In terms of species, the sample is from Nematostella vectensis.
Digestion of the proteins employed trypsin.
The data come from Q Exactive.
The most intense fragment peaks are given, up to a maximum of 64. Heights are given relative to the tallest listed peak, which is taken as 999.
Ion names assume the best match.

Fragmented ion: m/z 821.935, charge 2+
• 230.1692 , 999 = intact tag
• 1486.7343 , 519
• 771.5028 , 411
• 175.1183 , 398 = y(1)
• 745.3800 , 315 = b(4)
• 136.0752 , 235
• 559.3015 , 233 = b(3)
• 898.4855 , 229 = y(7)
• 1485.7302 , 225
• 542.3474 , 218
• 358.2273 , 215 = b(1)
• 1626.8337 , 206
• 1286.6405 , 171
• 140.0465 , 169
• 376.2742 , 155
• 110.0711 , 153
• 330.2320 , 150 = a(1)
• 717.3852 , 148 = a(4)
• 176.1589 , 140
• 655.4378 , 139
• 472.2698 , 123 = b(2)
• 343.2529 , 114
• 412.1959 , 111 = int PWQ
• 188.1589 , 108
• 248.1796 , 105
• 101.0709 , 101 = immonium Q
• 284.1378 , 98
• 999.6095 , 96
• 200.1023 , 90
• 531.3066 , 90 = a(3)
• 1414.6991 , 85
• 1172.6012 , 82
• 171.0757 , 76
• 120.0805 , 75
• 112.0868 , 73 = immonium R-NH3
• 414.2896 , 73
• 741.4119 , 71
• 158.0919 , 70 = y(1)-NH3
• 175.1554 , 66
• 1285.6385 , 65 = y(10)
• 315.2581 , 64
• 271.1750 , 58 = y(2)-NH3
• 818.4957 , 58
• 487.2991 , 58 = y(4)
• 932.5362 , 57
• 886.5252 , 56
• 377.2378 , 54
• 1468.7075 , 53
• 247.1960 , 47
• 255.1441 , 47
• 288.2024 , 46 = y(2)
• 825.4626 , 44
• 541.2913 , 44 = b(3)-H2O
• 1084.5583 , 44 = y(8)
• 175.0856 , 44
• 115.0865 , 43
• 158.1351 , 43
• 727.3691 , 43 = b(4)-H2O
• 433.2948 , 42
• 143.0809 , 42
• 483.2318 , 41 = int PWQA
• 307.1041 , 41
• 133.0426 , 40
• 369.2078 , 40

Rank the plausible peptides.
(+229.16)-QNSWPWQAQLR
Confidence in the match: high